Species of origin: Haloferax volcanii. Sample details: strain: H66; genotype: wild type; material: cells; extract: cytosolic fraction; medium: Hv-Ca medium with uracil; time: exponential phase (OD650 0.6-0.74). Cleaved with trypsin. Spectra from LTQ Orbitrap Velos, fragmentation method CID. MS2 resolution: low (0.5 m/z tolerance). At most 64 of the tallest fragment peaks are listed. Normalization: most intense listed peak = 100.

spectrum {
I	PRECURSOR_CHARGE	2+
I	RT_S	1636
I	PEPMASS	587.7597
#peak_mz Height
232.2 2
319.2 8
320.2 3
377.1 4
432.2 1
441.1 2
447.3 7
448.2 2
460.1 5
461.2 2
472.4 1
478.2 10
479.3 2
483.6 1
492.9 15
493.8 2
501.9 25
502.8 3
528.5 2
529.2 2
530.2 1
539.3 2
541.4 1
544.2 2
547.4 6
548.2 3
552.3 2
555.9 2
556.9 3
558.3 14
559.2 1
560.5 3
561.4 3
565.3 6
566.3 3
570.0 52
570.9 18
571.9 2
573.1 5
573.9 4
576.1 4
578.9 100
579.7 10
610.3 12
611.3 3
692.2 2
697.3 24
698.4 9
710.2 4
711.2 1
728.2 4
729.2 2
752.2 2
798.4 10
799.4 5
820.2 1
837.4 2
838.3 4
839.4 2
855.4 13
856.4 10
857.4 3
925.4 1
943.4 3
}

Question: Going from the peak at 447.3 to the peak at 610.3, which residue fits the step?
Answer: The interval measures 163.0 and matches tyrosine (Y), residue mass 163.1.

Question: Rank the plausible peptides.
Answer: GDFGTSYQSGR
Confidence in the match: almost certain

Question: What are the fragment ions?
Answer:
232.2  y2
319.2  y3
447.3  y4
610.3  y5
697.3  y6
798.4  y7
855.4  y8
501.9  y9 2+
320.2  b3
377.1  b4
478.2  b5
565.3  b6
728.2  b7
856.4  b8
943.4  b9
492.9  y9-H2O 2+
460.1  b5-H2O
710.2  b7-H2O
578.9  precursor-H2O 2+
448.2  y4 13C
461.2  b5-H2O 13C
479.3  b5 13C
611.3  y5 13C
698.4  y6 13C
711.2  b7-H2O 13C
729.2  b7 13C
799.4  y7 13C
857.4  b8 13C

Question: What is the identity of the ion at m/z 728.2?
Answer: The signal at m/z 728.2 is annotated b7: the first 7 residues (GDFGTSY), charge 1+.

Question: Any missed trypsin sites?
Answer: None.

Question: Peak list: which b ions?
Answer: b3, b4, b5, b6, b7, b8 and b9.

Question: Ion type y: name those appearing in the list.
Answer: y2, y3, y4, y5, y6, y7, y8 and y9.